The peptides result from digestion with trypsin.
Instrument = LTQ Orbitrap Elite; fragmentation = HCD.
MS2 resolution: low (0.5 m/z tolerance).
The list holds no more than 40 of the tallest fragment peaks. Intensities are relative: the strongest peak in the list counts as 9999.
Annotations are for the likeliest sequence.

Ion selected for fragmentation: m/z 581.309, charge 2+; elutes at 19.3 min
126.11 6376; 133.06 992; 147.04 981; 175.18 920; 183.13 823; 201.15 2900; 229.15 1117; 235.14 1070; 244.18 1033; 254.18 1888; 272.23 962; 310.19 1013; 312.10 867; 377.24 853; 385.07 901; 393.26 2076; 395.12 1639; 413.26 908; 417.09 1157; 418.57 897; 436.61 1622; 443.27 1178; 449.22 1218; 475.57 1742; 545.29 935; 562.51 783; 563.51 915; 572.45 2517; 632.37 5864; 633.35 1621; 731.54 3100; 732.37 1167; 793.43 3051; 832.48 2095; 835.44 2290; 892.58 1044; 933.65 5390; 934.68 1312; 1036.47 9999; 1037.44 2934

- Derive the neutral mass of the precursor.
  With 1.00728 as the proton mass, (m/z − 1.00728) × 2 = 1160.603 Da.

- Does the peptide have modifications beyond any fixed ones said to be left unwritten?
  The answer is no.

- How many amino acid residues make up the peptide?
  10 residues in total.

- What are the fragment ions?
  175.18 = y1; 201.15 = a2; 229.15 = b2; 312.10 = b3-H2O; 413.26 = b4-H2O; 417.09 = y3 or y7²⁺; 545.29 = y4; 572.45 = prec-H2O²⁺; 632.37 = y5; 633.35 = y5+i; 731.54 = y6; 732.37 = y6+i; 832.48 = y7; 933.65 = y8; 934.68 = y8+i

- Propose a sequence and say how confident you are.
  EVTTVSQELR 0.99

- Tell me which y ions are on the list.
  y1, y4, y5, y6, y7 and y8.